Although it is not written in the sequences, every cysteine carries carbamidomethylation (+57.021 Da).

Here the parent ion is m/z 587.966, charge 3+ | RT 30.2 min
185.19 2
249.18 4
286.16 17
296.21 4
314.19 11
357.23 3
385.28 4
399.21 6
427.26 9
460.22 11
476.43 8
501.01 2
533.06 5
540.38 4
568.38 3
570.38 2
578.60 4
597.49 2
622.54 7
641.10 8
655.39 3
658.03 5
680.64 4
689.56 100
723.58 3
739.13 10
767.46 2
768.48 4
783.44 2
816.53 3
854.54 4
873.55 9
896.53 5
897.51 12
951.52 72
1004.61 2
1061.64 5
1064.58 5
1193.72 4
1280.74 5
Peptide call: GDIVPSEIPAKDAYMR 0.99
PTMs: none | Calculated mass: 1760.8767 Da | Cleavages seen: 10 of 15 | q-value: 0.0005 | Order not shown by the fragments: G1-I3, A13-R16
Labelled peaks: 286.16 b3, 385.28 b4, 460.22 y12+++, 476.43 y8++, 533.06 y9++, 540.38 y4, 641.10 y11++, 655.39 y5, 689.56 y12++, 739.13 y13++, 783.44 y6, 854.54 y7, 951.52 y8, 1064.58 y9, 1193.72 y10, 1280.74 y11

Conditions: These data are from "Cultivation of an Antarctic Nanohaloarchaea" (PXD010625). Conditions of this sample: run type: fraction series; organism: Candidatus Nanohaloarchaeum antarcticus with Halorubrum lacusprofundi (enrichment co-culture); material: cells (whole cell protein extract); extract: SDS-PAGE gel slice, in-gel trypsin digest; fraction: gel slice 175-315 kDa. Digestion of the proteins employed trypsin. For these measurements the instrument was Orbitrap Fusion Lumos. The fragment scans are low resolution (about ±0.5 m/z).